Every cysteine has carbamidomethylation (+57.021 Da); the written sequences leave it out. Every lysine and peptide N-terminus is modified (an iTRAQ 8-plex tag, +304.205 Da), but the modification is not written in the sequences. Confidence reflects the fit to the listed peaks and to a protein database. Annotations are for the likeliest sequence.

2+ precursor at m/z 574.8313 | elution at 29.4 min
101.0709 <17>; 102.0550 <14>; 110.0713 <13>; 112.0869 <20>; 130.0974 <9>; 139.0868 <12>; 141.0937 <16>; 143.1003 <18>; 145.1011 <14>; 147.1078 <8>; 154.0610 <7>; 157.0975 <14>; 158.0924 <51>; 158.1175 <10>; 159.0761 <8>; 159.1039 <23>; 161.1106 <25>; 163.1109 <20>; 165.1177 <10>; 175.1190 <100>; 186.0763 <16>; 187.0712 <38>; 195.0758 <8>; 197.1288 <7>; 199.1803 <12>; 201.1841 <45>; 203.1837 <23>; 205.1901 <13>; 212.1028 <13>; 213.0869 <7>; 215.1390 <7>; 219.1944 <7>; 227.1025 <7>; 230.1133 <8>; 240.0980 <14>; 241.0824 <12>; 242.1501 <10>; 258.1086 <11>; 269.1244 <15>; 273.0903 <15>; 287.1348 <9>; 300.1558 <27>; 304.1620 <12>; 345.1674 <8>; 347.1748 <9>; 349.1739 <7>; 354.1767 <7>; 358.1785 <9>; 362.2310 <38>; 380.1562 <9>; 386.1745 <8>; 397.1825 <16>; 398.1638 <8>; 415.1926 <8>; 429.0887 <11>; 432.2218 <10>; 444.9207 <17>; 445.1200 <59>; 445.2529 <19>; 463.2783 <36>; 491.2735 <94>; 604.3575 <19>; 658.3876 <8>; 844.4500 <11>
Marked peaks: y1 +R = 175.12, y2 +E = 304.16, y3 +Q = 432.22, y5 +LL = 658.39, b1 +G = 362.23, b2 +E = 491.27, b3 +L = 604.36, y1-17 = 158.09, y2-17 = 287.13, y3-17 = 415.19, a2 = 463.28, imm Q = 101.07, imm E = 102.06, imm R-17 = 112.09
Call: GELLQER [0.50]; else GELIQER [0.50]

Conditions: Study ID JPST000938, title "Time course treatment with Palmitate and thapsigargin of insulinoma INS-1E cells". The material is from Rattus rattus. Conditions of this sample: material: INS-1E insulinoma cells; strain: INS-1E. Cleaved with trypsin. Which instrument and fragmentation? LTQ Orbitrap Velos and HCD.